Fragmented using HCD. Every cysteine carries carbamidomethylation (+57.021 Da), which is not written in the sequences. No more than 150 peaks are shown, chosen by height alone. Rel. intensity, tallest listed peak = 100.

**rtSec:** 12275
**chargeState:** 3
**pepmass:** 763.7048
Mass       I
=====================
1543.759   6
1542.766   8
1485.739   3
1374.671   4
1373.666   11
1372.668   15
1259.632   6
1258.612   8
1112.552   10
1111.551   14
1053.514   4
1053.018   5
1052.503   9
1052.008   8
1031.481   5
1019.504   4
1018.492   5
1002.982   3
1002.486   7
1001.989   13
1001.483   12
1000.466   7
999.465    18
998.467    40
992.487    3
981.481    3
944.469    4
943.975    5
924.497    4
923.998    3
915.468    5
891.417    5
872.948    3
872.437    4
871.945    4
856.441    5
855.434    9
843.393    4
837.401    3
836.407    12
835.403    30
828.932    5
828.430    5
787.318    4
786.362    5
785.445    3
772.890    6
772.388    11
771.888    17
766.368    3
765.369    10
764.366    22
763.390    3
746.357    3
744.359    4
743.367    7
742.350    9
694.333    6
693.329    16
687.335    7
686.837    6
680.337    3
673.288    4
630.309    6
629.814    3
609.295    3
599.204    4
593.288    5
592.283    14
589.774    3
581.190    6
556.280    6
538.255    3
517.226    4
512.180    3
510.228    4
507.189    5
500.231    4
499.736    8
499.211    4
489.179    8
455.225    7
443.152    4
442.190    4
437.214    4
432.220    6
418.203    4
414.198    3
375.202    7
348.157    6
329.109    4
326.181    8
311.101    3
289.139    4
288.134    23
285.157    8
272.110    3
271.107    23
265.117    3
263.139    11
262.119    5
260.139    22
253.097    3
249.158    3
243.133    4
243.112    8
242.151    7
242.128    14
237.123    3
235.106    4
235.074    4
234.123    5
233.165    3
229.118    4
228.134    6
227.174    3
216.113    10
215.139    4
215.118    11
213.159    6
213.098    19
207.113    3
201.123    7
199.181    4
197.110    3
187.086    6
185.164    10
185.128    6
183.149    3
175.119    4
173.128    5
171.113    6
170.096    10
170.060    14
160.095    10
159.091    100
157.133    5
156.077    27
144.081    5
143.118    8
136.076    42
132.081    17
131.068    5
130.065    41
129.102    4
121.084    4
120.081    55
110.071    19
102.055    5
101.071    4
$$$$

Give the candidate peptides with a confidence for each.
WTDGSSLGINFLYAATHELGH - high

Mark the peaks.
159.091 Imm-W, 120.081 Imm-F, 136.076 Imm-Y, 998.467 y9, 835.403 y8, 156.077 y1, 288.134 b2, 260.139 a2, 110.071 Imm-H, 213.098 y2, 999.465 y9 isotope, 771.888 y14++, 693.329 y6, 1372.668 y12, 1111.551 y10, 592.283 y5, 1001.989 y19++ isotope, 836.407 y8 isotope, 1001.483 y19++, 772.388 y14++ isotope, 1373.666 y12 isotope, 160.095 Imm-W isotope, 1112.552 y10 isotope, 1052.503 y20++ isotope, 285.157 int. GIN, 326.181 y3, 1542.766 y14, 1258.612 y11, 143.118 int. LG-CO, 1052.008 y20++, 499.736 y9++, 1002.486 y19++ 2nd isotope, 201.123 int. SL, 375.202 int. INF, 455.225 y4, 1000.466 y9 2nd isotope, 743.367 y13++, 687.335 y12++ isotope, 694.333 y6 isotope, 686.837 y12++, 1543.759 y14 isotope, 556.280 y10++, 171.113 int. LG, 432.220 int. GINF, 228.134 int. IN, 772.890 y14++ 2nd isotope, 828.932 y15++ isotope, 828.430 y15++, 1031.481 b10, 234.123 int. NF-CO, 262.119 int. NF, 102.055 Imm-E, 943.975 y18++, 173.128 int. SL-CO, 915.468 y17++, 593.288 y5 isotope, 121.084 Imm-F isotope, 1374.671 y12 2nd isotope, 235.106 int. YA, 243.133 int. EL, 944.469 y18++ isotope, 871.945 y16++, 437.214 y4-H2O, 215.139 int. EL-CO, 418.203 y8++, 289.139 b2 isotope, 746.357 y7-H2O, 992.487 y19-H2O++, 1002.982 y19++ 3rd isotope, 1485.739 y13, 629.814 y11++, 207.113 int. YA-CO